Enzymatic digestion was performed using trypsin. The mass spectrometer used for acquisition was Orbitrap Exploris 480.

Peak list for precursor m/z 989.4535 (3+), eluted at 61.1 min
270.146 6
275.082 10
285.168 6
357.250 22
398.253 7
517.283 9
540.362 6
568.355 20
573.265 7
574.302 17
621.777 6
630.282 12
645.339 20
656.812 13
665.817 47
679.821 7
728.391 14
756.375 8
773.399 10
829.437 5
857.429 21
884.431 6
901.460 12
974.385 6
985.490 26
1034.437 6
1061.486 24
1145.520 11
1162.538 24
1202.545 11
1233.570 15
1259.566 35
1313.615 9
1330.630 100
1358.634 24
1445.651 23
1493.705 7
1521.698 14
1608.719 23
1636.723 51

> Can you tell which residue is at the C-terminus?
Lysine, K.

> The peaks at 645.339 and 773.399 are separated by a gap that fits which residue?
The step is 128.060; glutamine (Q) has residue mass 128.059 and matches it.

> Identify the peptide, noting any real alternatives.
{"RQLGLC[Carbamidomethyl]EQC[Carbamidomethyl]GGVYDPATC[Carbamidomethyl]QQAGC[Carbamidomethyl]PLK": "99%"}

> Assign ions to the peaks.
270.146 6 int. PAT
275.082 10 int. C[Carbamidomethyl]GG
285.168 6 b2
357.250 22 y3
398.253 7 b3
517.283 9 y4
540.362 6 a5
568.355 20 b5
573.265 7 b9^2
574.302 17 y5
621.777 6 b11-NH3^2
630.282 12 b11^2
645.339 20 y6
656.812 13 y12-H2O^2
665.817 47 y12^2
679.821 7 b12^2
728.391 14 b6
756.375 8 y7-NH3
773.399 10 y7
829.437 5 a7
857.429 21 b7
884.431 6 y8-NH3
901.460 12 y8
974.385 6 ?
985.490 26 b8
1034.437 6 ?
1061.486 24 y9
1145.520 11 b9
1162.538 24 y10
1202.545 11 b10
1233.570 15 y11
1259.566 35 b11
1313.615 9 y12-NH3
1330.630 100 y12
1358.634 24 b12
1445.651 23 y13
1493.705 7 a13
1521.698 14 b13
1608.719 23 y14
1636.723 51 b14